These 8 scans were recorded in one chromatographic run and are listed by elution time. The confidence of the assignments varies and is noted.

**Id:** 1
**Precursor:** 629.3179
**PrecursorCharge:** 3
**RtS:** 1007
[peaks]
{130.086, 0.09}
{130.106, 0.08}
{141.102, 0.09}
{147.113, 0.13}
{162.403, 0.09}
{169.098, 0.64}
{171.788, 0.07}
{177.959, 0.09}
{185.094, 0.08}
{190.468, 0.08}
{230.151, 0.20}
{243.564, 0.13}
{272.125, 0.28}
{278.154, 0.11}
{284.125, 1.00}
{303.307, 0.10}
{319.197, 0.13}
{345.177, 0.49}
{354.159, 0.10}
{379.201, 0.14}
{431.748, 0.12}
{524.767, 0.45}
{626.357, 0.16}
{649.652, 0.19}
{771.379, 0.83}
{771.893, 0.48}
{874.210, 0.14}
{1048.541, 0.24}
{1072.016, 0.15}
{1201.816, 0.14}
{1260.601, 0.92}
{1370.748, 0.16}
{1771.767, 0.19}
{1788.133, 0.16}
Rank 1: TKDPAIPDNRQAEATMK
Estimated confidence: 90%
Alternative assignments: none found
Interpreted peaks:
  147.113 y1
  278.154 y2
  379.201 y3
  524.767 y9++
  1260.601 y11
  771.379 y14++
  230.151 b2
  345.177 b3
  626.357 b6
  130.086 y1-NH3
  141.102 PA-CO internal
  169.098 PA internal
  272.125 AEA internal
  284.125 DPA internal

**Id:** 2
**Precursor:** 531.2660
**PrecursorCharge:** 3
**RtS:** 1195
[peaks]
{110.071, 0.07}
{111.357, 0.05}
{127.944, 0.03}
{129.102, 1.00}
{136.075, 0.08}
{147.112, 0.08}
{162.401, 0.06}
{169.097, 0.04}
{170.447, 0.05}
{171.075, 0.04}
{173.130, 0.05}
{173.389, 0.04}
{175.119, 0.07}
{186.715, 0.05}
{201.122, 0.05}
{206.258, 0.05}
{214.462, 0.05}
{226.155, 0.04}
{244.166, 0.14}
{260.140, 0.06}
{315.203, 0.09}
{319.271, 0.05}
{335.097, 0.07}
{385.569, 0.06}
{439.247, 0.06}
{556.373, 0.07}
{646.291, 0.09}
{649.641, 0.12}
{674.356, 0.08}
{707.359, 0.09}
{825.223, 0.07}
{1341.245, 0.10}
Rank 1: MKGDVDMSGDLKAPK
Estimated confidence: 90%
Alternative assignments: none found
Interpreted peaks:
  147.112 y1
  244.166 y2
  315.203 y3
  556.373 y5
  260.140 b2
  646.291 b6
  129.102 y1-H2O
  226.155 y2-H2O

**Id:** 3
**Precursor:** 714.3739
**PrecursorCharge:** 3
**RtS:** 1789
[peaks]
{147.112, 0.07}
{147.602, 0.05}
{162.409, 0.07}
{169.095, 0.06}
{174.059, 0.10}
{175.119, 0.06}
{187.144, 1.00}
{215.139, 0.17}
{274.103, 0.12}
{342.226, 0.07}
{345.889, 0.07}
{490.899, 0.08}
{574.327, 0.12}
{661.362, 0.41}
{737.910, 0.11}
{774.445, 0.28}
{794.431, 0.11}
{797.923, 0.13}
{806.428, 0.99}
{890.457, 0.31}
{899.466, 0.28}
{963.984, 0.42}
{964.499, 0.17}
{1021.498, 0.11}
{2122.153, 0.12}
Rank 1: TLEADHRTLTNDISSLQAR
Estimated confidence: 90%
Alternative assignments: none found
Interpreted peaks:
  175.119 y1
  574.327 y5
  661.362 y6
  774.445 y7
  737.910 y13++
  806.428 y14++
  899.466 y16++
  963.984 y17++
  215.139 b2
  797.923 y14-NH3++
  890.457 y16-H2O++
  187.144 a2

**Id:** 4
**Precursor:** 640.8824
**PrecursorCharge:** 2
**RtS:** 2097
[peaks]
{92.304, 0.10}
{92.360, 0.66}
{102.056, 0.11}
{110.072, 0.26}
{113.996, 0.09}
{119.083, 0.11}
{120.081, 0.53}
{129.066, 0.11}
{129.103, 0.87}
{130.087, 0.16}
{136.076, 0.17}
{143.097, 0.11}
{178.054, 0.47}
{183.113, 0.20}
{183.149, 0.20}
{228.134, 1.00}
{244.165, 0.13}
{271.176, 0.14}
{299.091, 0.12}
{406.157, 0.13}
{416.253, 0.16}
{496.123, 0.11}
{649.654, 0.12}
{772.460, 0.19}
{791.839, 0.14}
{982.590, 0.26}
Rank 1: AGVAPLSVAVTAPK
Estimated confidence: 90%
Alternative assignments: none found
Interpreted peaks:
  244.165 y2
  416.253 y4
  772.460 y8
  982.590 y10
  129.066 b2
  228.134 b3
  129.103 y1-H2O
  130.087 y1-NH3

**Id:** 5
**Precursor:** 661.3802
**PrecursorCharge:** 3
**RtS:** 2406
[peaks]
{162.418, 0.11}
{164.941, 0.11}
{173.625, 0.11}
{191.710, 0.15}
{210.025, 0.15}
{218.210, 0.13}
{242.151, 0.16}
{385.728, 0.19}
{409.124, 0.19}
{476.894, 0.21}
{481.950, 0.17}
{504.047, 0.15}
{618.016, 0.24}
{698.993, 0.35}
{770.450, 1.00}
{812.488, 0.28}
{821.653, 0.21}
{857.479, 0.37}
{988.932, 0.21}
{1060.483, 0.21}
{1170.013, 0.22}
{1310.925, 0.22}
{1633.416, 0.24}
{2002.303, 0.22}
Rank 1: ALKEASLVIAESPSGLQLR
Estimated confidence: 60%
Alternative assignments: none found
Interpreted peaks:
  770.450 y7
  385.728 y7++
  857.479 y8
  812.488 b8

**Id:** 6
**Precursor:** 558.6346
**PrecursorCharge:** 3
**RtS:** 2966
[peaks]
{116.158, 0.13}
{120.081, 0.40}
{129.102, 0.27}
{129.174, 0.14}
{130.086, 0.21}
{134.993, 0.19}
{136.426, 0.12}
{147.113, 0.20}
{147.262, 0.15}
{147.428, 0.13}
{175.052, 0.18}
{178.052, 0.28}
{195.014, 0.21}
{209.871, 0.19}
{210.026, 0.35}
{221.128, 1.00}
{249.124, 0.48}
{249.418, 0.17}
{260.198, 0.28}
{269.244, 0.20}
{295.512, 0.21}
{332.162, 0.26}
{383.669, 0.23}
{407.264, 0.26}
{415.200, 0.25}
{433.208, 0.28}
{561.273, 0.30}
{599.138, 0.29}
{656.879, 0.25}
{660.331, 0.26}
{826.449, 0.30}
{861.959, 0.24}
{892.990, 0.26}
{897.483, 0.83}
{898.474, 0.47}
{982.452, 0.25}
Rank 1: TFTTQVVAGTNFFIK
Estimated confidence: 90%
Alternative assignments: none found
Interpreted peaks:
  147.113 y1
  260.198 y2
  407.264 y3
  826.449 y7
  897.483 y8
  249.124 b2
  129.102 y1-H2O
  130.086 y1-NH3
  332.162 b3-H2O
  433.208 b4-H2O
  561.273 b5-H2O
  660.331 b6-H2O
  221.128 a2
  120.081 immonium F

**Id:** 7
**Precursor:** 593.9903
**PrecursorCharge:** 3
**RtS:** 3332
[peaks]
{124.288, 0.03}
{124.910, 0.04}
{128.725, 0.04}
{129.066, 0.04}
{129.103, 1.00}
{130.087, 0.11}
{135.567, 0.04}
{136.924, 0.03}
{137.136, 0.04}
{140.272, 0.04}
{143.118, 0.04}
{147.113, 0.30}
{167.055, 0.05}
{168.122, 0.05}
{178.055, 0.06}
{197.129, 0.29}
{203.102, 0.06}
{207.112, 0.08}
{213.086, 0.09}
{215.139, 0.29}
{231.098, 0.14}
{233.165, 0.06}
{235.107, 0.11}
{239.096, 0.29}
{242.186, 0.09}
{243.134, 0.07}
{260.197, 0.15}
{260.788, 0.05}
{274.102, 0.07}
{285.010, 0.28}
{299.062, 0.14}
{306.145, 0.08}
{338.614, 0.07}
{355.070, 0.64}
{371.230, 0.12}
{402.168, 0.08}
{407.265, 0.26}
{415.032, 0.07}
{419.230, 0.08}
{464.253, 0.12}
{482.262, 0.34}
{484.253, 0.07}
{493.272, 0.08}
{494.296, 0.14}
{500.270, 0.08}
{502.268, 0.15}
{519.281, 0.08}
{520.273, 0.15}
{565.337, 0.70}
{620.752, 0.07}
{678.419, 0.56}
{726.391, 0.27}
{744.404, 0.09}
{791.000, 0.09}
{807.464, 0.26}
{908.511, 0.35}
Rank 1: ELKELMQTELASFLK
Estimated confidence: 99%
Alternative assignments: none found
Interpreted peaks:
  147.113 y1
  260.197 y2
  407.265 y3
  494.296 y4
  565.337 y5
  678.419 y6
  807.464 y7
  908.511 y8
  243.134 b2
  371.230 b3
  500.270 b4
  744.404 b6
  129.103 y1-H2O
  130.087 y1-NH3
  242.186 y2-H2O
  482.262 b4-H2O
  726.391 b6-H2O
  215.139 a2
  203.102 TE-CO internal
  207.112 SF-CO internal
  213.086 TE-H2O internal
  231.098 TE internal
  235.107 SF internal
  306.145 ASF internal
  419.230 LASF internal
  502.268 KELM internal

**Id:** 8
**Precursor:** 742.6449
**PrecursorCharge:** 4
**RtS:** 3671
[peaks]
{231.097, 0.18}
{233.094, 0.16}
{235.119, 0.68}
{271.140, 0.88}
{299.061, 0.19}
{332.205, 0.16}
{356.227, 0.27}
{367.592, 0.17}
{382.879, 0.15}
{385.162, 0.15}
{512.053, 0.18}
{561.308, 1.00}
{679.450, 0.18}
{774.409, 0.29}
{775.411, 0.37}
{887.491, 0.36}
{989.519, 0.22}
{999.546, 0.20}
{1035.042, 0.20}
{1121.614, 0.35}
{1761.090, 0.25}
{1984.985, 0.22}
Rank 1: VGNIIETMITEAFIKADPHIQIQGSGGK
Estimated confidence: 60%
Alternative assignments: none found
Interpreted peaks:
  774.409 y8
  887.491 y9
  1121.614 y11
  561.308 y11++
  271.140 b3
  231.097 ET internal
  233.094 TM internal
  235.119 PH internal

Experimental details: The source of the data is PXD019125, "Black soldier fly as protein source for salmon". Sampled organism(s): Salmo salar. Sample details: material: skin mucus; time: 7 weeks of feeding. The protease here was trypsin. The fragmentation method was HCD, and the measurements were made on Q Exactive.